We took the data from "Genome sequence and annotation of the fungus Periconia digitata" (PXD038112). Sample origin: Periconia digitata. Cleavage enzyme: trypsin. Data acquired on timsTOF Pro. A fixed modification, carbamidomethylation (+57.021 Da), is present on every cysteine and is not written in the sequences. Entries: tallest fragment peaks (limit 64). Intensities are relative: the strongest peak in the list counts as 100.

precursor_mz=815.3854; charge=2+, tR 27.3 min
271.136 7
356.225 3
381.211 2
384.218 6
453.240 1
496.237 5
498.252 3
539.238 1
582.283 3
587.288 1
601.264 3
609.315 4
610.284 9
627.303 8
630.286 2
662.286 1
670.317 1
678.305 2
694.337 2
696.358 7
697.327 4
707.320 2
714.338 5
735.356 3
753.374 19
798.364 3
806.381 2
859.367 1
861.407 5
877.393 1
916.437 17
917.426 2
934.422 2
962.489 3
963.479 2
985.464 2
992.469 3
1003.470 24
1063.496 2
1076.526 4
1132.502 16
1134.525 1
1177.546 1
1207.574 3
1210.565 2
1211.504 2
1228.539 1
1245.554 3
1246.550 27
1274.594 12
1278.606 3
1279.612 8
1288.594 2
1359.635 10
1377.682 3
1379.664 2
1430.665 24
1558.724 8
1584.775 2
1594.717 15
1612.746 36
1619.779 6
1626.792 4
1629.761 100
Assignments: b3+ = 271.14 | a4+ = 356.23 | y3+ = 381.21 | b4+ = 384.22 | y4+ = 496.24 | y5+ = 609.32 | b6-NH3+ = 610.28 | b6+ = 627.30 | y6+ = 696.36 | y13-NH3++ = 707.32 | b7+ = 714.34 | y7-H2O+ = 735.36 | y7+ = 753.37 | p-H2O++ = 806.38 | b8+ = 877.39 | y8+ = 916.44 | b9+ = 934.42 | y9-H2O+ = 985.46 | y9+ = 1003.47 | y10+ = 1132.50 | b11+ = 1134.53 | y11-H2O+ = 1228.54 | y11+ = 1246.55 | y12+ = 1359.64 | y13+ = 1430.67 | y14+ = 1558.72 | p+ = 1629.76
Best match: AQAINESYGSLDSFK
Match confidence: near certain
Modified residues: none; From protein: Superoxide dismutase (PDIGIT_LOCUS3559, A0A9W4XRW7); Protein's organism: Periconia digitata